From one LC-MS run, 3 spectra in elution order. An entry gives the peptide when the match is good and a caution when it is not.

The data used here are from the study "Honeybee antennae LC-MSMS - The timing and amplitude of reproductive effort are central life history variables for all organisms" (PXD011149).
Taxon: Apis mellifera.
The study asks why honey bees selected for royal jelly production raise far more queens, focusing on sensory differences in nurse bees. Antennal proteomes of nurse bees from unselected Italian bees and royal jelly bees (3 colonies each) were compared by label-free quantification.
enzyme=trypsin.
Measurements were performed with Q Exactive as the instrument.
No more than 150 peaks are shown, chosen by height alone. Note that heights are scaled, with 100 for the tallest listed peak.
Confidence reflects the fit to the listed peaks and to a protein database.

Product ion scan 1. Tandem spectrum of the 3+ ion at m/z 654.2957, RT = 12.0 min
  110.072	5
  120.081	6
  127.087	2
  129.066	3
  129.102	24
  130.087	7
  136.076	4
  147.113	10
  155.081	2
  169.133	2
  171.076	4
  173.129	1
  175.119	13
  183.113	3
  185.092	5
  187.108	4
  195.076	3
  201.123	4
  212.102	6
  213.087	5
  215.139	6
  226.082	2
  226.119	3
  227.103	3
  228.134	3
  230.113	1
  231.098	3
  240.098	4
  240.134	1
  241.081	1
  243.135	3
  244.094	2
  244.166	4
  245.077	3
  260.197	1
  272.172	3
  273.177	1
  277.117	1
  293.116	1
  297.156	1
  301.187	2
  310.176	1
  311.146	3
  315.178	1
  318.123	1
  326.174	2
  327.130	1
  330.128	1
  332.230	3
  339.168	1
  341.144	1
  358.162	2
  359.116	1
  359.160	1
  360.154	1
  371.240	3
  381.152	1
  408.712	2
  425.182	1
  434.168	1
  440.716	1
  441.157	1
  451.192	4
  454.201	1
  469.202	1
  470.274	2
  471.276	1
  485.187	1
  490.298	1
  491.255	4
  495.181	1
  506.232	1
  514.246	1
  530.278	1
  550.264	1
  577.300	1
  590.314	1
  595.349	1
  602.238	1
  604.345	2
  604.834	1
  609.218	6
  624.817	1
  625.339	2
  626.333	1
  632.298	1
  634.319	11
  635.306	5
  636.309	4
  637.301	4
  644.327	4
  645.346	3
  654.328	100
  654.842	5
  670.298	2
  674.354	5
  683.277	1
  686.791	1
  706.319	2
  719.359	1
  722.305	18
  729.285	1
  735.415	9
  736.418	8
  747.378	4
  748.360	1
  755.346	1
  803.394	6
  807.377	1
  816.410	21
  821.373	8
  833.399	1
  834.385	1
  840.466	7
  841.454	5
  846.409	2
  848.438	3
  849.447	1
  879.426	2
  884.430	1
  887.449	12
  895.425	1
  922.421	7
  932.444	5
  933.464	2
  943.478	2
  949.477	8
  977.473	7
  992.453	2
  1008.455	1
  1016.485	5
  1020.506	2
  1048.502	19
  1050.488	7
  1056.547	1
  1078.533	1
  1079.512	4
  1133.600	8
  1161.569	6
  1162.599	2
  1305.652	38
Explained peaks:
  147.11 y1
  332.23 y3
  590.31 y5
  719.36 y6
  816.41 y7
  408.71 y7 2+
  887.45 y8
  1016.49 y9
  243.14 b2
  358.16 b3
  129.10 y1-H2O
  130.09 y1-NH3
  215.14 a2
Candidate: IEDVDENEEAPEEEGKK isolated at M+1
How sure: 99%
Chemical formula: C80H126N20O37
Organism: Apis mellifera

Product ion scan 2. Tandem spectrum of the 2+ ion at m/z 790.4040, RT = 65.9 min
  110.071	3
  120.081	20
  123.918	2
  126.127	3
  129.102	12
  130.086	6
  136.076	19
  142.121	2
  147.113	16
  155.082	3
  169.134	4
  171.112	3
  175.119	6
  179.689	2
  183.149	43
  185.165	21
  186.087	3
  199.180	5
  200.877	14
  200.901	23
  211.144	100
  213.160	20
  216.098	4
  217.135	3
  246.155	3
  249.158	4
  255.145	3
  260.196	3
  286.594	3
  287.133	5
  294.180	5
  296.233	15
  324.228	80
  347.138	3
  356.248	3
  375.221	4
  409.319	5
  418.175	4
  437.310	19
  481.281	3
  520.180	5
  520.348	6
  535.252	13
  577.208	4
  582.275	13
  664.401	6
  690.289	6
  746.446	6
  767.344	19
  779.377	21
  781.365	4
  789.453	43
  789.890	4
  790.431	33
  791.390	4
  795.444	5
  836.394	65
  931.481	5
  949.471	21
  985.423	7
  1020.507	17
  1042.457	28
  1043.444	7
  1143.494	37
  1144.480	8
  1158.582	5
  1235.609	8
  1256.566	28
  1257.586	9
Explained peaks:
  147.11 y1
  260.20 y2
  375.22 y3
  535.25 y4
  779.38 y6
  836.39 y7
  949.47 y8
  1020.51 y9
  1235.61 y11
  213.16 b2
  129.10 y1-H2O
  130.09 y1-NH3
  931.48 y8-H2O
  185.17 a2
  287.13 SQA internal
  347.14 MSQ internal
  418.18 MSQA internal
  120.08 imm. F
Candidate: VLMSQAIGPFC[Carbamidomethyl]DLK isolated at M+1
How sure: 99%
Chemical formula: C70H115N17O20S2
Organism: Apis mellifera

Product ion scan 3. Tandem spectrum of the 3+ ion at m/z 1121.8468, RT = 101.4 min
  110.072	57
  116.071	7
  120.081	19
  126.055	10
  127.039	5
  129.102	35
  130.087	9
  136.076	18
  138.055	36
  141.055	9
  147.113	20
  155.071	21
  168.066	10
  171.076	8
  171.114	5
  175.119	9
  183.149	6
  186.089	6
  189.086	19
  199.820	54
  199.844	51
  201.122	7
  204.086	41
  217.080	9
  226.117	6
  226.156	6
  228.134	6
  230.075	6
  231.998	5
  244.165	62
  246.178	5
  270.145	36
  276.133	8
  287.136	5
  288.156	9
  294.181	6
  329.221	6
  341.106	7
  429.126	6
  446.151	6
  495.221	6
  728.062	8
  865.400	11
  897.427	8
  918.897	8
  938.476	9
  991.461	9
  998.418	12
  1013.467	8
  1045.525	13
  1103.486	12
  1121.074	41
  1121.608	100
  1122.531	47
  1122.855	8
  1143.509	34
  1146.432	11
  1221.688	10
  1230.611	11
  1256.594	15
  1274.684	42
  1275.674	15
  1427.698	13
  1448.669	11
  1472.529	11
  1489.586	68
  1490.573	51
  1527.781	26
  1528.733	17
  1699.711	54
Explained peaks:
  147.11 y1
  244.17 y2
  865.40 y9
  1143.51 y11
  1256.59 y12
  1527.78 y15
  189.09 b2
  288.16 b3
  1146.43 b10
  1489.59 b13
  1699.71 b15
  918.90 b16 2+
  129.10 y1-H2O
  130.09 y1-NH3
  226.16 y2-H2O
  171.08 b2-H2O
  270.15 b3-H2O
  1472.53 b13-NH3
  171.11 VA internal
  186.09 AN internal
  201.12 TV internal
  276.13 FQ internal
  110.07 imm. H
  120.08 imm. F
Candidate: STVANFQC[Carbamidomethyl]TDIDDPLHTGLIMFSSGTTGMPK with a sodium ion in place of a proton (+21.982 Da); the site is not settled
How sure: 40%